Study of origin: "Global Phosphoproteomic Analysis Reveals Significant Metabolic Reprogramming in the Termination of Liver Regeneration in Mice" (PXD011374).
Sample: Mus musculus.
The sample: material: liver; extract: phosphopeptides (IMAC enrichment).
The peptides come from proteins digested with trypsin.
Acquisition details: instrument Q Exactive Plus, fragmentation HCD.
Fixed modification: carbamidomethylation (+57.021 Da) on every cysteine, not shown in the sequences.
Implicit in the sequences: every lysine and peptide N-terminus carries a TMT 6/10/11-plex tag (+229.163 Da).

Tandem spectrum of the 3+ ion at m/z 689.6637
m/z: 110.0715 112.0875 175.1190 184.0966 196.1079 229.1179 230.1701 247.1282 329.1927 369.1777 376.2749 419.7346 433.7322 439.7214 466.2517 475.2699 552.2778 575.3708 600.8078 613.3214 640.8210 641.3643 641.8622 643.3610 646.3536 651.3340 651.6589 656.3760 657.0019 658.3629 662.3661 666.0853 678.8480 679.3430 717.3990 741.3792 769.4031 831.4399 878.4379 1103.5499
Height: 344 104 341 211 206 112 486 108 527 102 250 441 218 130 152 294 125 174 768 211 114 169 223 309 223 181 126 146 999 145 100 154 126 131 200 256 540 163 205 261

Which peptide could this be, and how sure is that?
* GSTPAGS(+79.97)PPQHQFHPGR | 99%

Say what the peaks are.
657.0019	precursor-H3PO4^3+
600.8078	y10^2+
769.4031	b7-H3PO4
329.1927	y3
230.1701	tag ion
110.0715	imm. H
175.1190	y1
643.3610	b5
475.2699	b3
1103.5499	y9
741.3792	y6
613.3214	y5
878.4379	y7
466.2517	y4
439.7214	y7^2+
678.8480	b12-H3PO4^2+
552.2778	y9^2+
112.0875	imm. R-NH3

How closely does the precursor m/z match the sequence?
m/z calculated: 689.6635. Resulting error: +0.3 ppm.

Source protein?
Terminal nucleotidyltransferase 4A (Tent4a, Q6PB75), residues 164 to 180.

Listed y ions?
y1, y3, y4, y5, y6, y7, y9 and y10.